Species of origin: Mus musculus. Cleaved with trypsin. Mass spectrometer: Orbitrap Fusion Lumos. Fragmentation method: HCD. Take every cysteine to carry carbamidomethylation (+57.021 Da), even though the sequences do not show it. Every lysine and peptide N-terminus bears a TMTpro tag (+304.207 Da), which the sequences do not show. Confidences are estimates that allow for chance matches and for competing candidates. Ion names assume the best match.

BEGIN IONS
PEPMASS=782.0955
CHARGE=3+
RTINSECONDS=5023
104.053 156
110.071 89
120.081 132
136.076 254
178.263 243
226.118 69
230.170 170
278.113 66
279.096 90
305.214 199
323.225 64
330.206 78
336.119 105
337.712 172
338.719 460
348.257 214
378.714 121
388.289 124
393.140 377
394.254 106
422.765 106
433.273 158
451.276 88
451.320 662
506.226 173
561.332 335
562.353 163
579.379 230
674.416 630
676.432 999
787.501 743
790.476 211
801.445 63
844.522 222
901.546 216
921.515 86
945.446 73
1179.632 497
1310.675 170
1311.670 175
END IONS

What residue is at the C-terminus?
Lysine, i.e. K.

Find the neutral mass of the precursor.
2343.265 Da [(m/z − 1.00728) × 3].

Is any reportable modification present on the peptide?
No.

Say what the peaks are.
y3 = 676.432, b4 = 787.501, y1 = 451.320, b3 = 674.416, b8 = 1179.632, y3^2 = 338.719, int GGYD = 393.140, b2 = 561.332, Y immonium = 136.076, y2 = 579.379, b5 = 844.522, b6 = 901.546, y4 = 790.476, whole tag = 305.214, b9 13C = 1311.670, b9 = 1310.675, y2-17 = 562.353, b1 = 433.273, M immonium = 104.053, int GYD = 336.119, int YD = 279.096, y5 = 921.515, y3-17^2 = 330.206, int PQ = 226.118, int GGY = 278.113

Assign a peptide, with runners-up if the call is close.
QQLLGGYDMLMNPQK (99%)

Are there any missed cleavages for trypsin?
No missed sites.

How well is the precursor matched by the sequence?
Error +3.0 ppm vs. calculated m/z 782.0931.

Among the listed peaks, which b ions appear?
b1, b2, b3, b4, b5, b6, b8 and b9.